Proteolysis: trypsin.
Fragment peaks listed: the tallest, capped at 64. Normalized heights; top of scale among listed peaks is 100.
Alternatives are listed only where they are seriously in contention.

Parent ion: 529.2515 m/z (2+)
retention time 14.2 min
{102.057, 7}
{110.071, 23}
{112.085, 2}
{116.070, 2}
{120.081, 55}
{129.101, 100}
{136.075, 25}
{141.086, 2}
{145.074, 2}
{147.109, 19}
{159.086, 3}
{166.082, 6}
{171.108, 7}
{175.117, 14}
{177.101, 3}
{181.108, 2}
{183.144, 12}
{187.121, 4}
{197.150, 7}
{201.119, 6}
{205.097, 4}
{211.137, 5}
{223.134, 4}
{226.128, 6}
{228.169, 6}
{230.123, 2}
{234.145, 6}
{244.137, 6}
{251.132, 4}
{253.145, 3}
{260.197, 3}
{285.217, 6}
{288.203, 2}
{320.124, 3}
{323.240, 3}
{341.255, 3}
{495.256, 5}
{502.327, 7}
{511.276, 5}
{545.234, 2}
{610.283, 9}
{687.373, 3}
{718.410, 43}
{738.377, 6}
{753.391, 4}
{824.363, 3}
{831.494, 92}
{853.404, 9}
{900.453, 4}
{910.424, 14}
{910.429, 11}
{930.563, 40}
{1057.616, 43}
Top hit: FGDKDFNSK - very likely, 95%
Formula: C47H68N12O16; Monoisotopic mass: 1056.4876 Da; Matched intensity: 32%; Cleavages seen: 6 of 8; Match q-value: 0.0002; Neutral mass: 1056.488 Da
Peaks accounted for: 120.08 is imm F, 129.10 is y_1-H2O, 177.10 is a_2, 205.10 is b_2, 234.15 is y_2, 320.12 is b_3, 495.26 is y_4, 545.23 is b_5-H2O, 610.28 is y_5, 738.38 is y_6, 824.36 is b_7, 853.40 is y_7, 910.43 is y_8